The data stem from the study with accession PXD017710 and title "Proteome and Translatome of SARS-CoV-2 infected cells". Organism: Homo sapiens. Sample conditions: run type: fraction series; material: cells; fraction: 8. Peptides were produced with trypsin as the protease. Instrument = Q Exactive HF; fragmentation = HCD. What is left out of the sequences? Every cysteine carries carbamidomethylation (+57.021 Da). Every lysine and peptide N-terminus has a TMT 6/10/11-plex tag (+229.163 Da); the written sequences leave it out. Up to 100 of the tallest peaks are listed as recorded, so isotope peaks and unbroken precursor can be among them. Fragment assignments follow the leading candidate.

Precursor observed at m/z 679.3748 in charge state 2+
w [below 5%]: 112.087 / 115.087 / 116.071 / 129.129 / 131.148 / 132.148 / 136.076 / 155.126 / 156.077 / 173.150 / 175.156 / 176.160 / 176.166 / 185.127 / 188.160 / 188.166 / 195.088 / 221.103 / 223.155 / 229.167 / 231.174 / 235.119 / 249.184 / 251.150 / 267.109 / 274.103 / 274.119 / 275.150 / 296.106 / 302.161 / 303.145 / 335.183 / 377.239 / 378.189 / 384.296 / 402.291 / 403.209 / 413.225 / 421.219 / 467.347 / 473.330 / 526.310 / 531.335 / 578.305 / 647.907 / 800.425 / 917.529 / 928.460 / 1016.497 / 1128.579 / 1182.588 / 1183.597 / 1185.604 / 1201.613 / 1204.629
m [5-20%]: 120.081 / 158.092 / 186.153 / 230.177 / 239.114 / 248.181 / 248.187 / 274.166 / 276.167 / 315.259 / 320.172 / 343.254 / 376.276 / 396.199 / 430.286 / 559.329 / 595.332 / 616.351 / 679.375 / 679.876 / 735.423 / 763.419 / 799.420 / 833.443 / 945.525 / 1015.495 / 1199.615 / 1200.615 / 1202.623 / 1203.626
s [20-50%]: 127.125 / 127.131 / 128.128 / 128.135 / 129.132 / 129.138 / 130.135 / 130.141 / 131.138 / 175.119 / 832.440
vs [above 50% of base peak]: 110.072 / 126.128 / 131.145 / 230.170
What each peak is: y1 +R = 175.119, y2 +T = 276.167, y3 +H = 413.225, y4 +I = 526.310, y5 +S[Dehydrated] = 595.332, y7 +GF = 799.420, y8 +E = 928.460, y9 +S = 1015.495, b1 +L = 343.254, b2 +S = 430.286, b3 +E = 559.329, b4 +G = 616.351, b5 +F = 763.419, b6 +S[Dehydrated] = 832.440, b7 +I = 945.525, y1-NH3 = 158.092, y3-NH3 = 396.199, y5-NH3 = 578.305, a1 = 315.259, a2 = 402.291, a3 = 531.335, a5 = 735.423, a7 = 917.529, precursor++ = 679.375, int. HT-H2O = 221.103, int. IH-CO = 223.155, int. HT = 239.114, int. IH = 251.150, int. SEG = 274.103, int. GFS[Dehydrated] = 274.119, int. S[Dehydrated]IH-H2O = 302.161, int. S[Dehydrated]IH = 320.172, int. S[Dehydrated]IHT = 421.219, immonium H = 110.072, immonium R-NH3 = 112.087, immonium F = 120.081, cleaved tag = 230.170, reporter ion = 126.128, reporter ion = 127.125, reporter ion = 127.131, reporter ion = 128.128, reporter ion = 128.135, reporter ion = 129.129, reporter ion = 129.132, reporter ion = 129.138, reporter ion = 130.135, reporter ion = 130.141, reporter ion = 131.138, reporter ion = 131.145, reporter ion = 131.148, reporter ion M+1 = 132.148, cleaved tag M+1 = 231.174, precursor++ M+1 = 679.876, y7 M+1 = 800.425, b6 M+1 = 833.443, y9 M+1 = 1016.497
Peptide matches: {"LSEGFS[Dehydrated]IHTR": "90%"}
Mods: dehydration on S6 | Chemical formula: C58[13C]4H97N16[15N]O17 | Precursor error: -0.2 ppm | Matched intensity: 83% | Source protein: Proteasome subunit beta type-1 (PSMB1, P20618) | Measured neutral mass: 1356.735 Da